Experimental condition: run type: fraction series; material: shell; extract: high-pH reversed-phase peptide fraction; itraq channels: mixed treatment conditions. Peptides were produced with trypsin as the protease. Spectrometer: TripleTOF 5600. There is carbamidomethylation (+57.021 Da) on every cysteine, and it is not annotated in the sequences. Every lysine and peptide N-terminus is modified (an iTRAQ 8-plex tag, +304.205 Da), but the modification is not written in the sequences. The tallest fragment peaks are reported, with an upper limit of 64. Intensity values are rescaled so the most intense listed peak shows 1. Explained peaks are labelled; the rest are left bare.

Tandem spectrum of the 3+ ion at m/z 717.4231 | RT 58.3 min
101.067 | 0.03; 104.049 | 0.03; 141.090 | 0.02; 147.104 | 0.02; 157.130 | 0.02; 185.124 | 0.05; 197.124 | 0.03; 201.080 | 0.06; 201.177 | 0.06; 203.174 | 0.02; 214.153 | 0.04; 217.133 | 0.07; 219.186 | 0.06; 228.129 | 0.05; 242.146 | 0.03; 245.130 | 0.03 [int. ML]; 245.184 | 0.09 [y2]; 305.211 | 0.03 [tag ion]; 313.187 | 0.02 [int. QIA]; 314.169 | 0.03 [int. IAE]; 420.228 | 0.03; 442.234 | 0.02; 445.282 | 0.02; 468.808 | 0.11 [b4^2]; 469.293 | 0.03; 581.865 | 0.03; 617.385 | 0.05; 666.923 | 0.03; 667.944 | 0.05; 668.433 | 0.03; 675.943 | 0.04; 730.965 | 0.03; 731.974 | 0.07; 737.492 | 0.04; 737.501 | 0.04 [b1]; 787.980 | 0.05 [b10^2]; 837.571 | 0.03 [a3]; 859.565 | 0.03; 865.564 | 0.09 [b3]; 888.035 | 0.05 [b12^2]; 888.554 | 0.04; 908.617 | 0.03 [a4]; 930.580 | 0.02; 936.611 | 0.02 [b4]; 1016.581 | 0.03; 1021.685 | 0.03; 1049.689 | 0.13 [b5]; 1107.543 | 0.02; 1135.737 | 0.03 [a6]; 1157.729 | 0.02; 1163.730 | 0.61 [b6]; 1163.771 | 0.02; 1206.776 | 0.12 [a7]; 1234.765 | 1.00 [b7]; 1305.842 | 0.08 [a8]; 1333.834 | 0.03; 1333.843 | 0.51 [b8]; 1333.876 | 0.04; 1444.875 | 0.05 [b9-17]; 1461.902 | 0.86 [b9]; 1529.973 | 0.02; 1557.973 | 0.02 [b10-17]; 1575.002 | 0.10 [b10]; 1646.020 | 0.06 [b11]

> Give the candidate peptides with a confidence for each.
1. KGAALNAVQIAEMLL [0.99]